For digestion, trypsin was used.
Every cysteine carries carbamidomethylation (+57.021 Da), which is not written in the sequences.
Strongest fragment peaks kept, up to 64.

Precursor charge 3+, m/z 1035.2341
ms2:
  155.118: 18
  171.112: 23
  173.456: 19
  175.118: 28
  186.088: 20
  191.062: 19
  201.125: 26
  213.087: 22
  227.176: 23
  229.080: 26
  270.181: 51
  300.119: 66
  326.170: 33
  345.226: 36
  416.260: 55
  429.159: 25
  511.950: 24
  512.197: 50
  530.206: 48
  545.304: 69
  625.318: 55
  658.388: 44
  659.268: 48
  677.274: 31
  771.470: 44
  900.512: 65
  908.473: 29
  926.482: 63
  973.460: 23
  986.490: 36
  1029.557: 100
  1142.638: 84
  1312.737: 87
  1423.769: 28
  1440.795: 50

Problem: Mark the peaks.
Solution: 175.118 (y1 +R) | 345.226 (y3 +GL) | 416.260 (y4 +A) | 545.304 (y5 +E) | 658.388 (y6 +I) | 771.470 (y7 +L) | 900.512 (y8 +E) | 1029.557 (y9 +E) | 1142.638 (y10 +L) | 1312.737 (y12 +GL) | 1440.795 (y13 +Q) | 171.112 (b2 +AV) | 270.181 (b3 +V) | 926.482 (b9) | 1423.769 (y13-NH3) | 908.473 (b9-H2O) | 186.088 (internal-QG) | 213.087 (internal-PD) | 227.176 (internal-LI) | 326.170 (internal-PDL) | 625.318 (internal-PDLIAD)

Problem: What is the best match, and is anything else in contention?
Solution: AVVLDEGLEPDLIADIQGLLEELIEAGLR 99%